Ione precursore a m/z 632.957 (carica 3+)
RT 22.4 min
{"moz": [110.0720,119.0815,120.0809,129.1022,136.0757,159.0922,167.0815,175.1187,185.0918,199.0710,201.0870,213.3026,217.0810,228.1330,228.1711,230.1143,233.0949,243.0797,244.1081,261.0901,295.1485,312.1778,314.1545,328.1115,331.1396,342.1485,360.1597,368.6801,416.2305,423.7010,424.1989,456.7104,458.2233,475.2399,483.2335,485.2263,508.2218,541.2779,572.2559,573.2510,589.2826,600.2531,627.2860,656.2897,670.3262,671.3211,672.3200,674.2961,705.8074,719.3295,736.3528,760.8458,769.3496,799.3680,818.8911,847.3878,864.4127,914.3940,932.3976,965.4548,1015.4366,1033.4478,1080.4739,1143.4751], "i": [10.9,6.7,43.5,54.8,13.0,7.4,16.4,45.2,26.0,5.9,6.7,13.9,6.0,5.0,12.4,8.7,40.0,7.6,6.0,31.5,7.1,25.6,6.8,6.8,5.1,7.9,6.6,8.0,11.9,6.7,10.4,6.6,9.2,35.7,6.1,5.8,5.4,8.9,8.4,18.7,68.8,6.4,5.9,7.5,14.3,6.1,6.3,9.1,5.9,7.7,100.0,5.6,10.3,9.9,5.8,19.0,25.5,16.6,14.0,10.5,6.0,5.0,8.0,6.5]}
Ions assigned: 175.1187 -> y_1, 312.1778 -> y_2, 475.2399 -> y_3, 589.2826 -> y_4, 295.1485 -> y_4++, 736.3528 -> y_5, 368.6801 -> y_5++, 864.4127 -> y_6, 965.4548 -> y_7, 483.2335 -> y_7++, 1080.4739 -> y_8, 769.3496 -> y_12++, 818.8911 -> y_13++, 261.0901 -> b_2, 360.1597 -> b_3, 932.3976 -> b_8, 1033.4478 -> b_9, 572.2559 -> y_4-NH3, 719.3295 -> y_5-NH3, 847.3878 -> y_6-NH3, 424.1989 -> y_6-NH3++, 760.8458 -> y_12-NH3++, 243.0797 -> b_2-H2O, 342.1485 -> b_3-H2O, 541.2779 -> b_5-H2O, 670.3262 -> b_6-H2O, 799.3680 -> b_7-H2O, 914.3940 -> b_8-H2O, 1015.4366 -> b_9-H2O, 508.2218 -> b_9-H2O++, 233.0949 -> a_2, 627.2860 -> parent-NH3+++, 199.0710 -> internal DT-H2O, 201.0870 -> internal AE, 217.0810 -> internal DT, 228.1711 -> internal VK, 230.1143 -> internal TQ, 458.2233 -> internal KAEE, 110.0720 -> imm. H, 120.0809 -> imm. F, 136.0757 -> imm. Y
Candidate sequences:
1. EMVKAEEDTQFNYHR (almost certain, 99%)
Modifications: none
Formula: C81H121N23O28S
Backbone bonds with an ion: 10 of 14
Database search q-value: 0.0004
Source protein: Structural maintenance of chromosomes protein 1A (SMC1A, Q14683)
Residues: 174-188
Species: Homo sapiens
Order not fixed by the main ion series: E1-M2, K4-E7

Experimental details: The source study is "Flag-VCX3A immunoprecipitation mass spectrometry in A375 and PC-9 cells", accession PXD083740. In terms of species, the sample is from Homo sapiens. Nuclear extracts by sequential fractionation, anti-Flag immunoprecipitation with Protein A/G beads, acid elution, trypsin digestion; label-free DDA LC-MS/MS on Q Exactive HF Orbitrap. The proteins had been digested by trypsin. The instrument in this experiment was Q Exactive HF; ions were fragmented by HCD.